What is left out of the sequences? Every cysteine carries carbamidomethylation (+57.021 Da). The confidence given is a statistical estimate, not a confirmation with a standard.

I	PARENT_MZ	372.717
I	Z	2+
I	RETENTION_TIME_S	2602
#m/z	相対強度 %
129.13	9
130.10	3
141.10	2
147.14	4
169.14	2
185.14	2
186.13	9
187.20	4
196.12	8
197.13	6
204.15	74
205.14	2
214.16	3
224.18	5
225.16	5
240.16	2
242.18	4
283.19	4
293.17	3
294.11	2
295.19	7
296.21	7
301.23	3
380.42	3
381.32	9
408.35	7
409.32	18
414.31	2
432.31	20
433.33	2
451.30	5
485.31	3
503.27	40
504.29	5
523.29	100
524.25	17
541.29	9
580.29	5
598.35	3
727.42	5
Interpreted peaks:
y1 147.14
y2 204.15
y4 432.31
y5 503.27
b2 242.18
b5 541.29
y1-H2O 129.13
y2-H2O 186.13
y3-H2O 301.23
y5-H2O 485.31
b2-H2O 224.18
b2-NH3 225.16
b3-H2O 295.19
b3-NH3 296.21
b4-H2O 408.35
b4-NH3 409.32
b5-H2O 523.29
b6-H2O 580.29
a2 214.16
y4 M+1 433.33
y5 M+1 504.29
Best candidate: QLALDGK
Reliability: 90%
Alternative assignments: QLAIDGK (5%)
I/L variants: identical fragment masses.
PTMs: none | Chemical formula: C32H57N9O11 | Calculated mass: 743.4178 Da | Explained intensity: 80% | Order not fixed by the main ion series: Q1-L2, L4-D5

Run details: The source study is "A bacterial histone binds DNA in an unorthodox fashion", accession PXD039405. Proteins were digested with trypsin. Acquired with CID fragmentation. The fragment scans are low resolution (about ±0.5 m/z).